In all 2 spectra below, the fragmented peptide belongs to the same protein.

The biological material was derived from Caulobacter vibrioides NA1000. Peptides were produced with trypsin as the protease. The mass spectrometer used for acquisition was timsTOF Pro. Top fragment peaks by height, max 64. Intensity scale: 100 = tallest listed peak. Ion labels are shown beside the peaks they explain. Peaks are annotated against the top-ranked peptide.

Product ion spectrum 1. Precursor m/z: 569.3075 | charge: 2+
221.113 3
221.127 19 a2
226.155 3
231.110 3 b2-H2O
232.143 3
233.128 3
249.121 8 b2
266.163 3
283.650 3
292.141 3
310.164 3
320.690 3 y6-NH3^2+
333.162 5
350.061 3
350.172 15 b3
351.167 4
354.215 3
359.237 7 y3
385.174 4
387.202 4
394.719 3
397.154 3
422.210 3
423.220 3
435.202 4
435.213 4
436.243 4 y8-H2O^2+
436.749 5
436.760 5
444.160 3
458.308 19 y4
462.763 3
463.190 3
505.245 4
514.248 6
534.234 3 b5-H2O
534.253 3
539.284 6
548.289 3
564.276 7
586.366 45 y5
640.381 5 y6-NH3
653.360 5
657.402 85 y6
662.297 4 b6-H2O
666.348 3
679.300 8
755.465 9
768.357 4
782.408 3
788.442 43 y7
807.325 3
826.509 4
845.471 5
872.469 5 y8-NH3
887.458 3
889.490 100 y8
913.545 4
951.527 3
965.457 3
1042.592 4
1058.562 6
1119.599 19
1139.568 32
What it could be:
#1 TFTMAQVIAR (high, 99%)

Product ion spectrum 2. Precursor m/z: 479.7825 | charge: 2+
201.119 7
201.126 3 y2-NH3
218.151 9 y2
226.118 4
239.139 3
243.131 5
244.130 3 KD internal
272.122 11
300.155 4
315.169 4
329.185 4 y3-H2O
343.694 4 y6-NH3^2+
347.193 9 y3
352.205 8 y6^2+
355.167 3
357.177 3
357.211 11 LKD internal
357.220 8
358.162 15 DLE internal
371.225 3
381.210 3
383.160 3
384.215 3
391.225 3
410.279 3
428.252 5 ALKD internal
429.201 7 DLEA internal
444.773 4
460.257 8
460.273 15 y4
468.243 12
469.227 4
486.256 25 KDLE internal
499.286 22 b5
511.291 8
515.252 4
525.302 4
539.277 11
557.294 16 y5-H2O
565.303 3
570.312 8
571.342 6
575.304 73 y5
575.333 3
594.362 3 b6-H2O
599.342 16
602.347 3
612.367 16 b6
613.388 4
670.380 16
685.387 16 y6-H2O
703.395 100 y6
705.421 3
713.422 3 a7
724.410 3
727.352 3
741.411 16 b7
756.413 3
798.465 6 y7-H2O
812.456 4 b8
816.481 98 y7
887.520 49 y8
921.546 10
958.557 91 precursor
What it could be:
#1 AALKDLEAK (high, 99%)

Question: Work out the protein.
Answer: UvrABC system protein B (uvrB, A0A0H3CCA9).

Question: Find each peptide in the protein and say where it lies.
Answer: TFTMAQVIAR (88-97), AALKDLEAK (674-682).

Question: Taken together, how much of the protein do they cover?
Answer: 3% of the protein: 19 of 749 residues.